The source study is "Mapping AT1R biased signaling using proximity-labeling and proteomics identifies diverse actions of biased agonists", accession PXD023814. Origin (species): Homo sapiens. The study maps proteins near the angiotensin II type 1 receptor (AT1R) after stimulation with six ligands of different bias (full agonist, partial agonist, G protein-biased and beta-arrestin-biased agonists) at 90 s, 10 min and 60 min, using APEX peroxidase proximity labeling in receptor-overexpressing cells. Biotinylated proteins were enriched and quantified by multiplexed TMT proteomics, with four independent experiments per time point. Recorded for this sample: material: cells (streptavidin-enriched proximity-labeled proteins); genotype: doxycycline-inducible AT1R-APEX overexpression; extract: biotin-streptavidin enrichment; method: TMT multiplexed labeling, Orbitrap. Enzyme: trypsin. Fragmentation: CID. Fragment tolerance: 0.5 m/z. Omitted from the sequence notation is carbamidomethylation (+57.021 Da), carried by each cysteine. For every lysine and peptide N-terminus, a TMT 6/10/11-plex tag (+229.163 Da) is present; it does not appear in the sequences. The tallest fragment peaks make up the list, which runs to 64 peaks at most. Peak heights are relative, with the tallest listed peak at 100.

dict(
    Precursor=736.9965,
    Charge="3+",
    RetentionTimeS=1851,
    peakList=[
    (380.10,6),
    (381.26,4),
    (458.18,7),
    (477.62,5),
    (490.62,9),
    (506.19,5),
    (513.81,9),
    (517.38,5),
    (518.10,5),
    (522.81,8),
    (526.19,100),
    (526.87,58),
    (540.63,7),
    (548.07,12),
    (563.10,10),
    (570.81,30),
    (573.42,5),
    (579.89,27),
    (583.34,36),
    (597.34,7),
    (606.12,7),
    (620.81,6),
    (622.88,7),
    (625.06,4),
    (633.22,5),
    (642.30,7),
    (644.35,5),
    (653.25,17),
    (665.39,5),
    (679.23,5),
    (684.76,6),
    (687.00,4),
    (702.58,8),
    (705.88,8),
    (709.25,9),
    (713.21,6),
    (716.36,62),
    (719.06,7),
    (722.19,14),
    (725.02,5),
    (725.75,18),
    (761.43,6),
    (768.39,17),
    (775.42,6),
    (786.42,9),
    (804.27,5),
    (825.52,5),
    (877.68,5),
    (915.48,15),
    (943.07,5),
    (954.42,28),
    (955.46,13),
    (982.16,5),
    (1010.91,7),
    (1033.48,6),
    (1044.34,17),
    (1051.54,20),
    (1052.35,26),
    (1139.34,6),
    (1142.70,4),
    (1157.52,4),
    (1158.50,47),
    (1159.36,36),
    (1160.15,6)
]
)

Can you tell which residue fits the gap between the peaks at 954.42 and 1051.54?
The distance between the peaks is 97.12, which fits the residue mass of proline (P), 97.05.

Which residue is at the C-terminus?
R, arginine.

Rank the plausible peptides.
M(ox)LYDM(ox)ENPPADEYFGR
Certainty: 99%
Other possibilities: none found

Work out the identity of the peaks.
526.19 y9++ | 579.89 b7++ | 583.34 y10++ | 653.25 b3+ or y5-H2O+ | 768.39 b4+ | 786.42 y6+ | 915.48 b5+ | 954.42 y8+ | 955.46 y8+ iso1 | 1044.34 b6+ | 1051.54 y9+ | 1158.50 b7+ | 1159.36 b7+ iso1

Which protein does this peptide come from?
Lipoma-preferred partner (LPP, Q93052), residues 400 to 415.

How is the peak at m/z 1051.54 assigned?
That peak, m/z 1051.54, is y9+: the last 9 residues (PPADEYFGR), charge 1+.